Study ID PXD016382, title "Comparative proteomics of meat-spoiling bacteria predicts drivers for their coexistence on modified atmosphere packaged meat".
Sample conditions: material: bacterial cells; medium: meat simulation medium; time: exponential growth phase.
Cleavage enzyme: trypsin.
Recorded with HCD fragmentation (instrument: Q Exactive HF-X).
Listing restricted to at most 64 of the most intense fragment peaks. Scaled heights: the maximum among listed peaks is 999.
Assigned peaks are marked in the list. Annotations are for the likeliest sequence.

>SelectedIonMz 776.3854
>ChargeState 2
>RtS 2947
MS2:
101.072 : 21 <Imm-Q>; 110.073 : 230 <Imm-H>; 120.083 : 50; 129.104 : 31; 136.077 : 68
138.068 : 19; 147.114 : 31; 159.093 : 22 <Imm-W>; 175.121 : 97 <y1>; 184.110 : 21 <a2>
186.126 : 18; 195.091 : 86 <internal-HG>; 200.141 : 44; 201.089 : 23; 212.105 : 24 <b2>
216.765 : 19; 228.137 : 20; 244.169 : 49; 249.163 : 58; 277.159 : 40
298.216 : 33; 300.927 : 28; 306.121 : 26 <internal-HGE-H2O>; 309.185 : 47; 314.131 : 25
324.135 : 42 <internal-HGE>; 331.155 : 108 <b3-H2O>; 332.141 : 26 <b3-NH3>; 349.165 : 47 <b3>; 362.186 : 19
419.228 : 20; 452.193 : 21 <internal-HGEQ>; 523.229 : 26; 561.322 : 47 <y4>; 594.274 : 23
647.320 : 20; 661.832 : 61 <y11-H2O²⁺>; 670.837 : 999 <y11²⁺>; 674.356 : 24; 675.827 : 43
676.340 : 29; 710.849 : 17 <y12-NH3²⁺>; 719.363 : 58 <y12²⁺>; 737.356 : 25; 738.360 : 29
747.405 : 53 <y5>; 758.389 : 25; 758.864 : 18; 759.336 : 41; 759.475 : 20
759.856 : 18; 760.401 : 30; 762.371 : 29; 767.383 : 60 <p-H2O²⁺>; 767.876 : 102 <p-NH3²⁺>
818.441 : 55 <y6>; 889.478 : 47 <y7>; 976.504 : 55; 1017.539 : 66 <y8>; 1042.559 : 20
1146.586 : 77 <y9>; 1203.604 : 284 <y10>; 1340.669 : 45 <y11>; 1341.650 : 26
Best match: NPHGEQAAWSWLR
Confidence in the match: 99%
Chemical formula: C70H98N22O19; Monoisotopic mass: 1550.7379 Da; Bond coverage: 10 of 12; Species: Leuconostoc gelidum; Precursor neutral mass: 1550.756 Da; Stretches of unproven order: S10-L12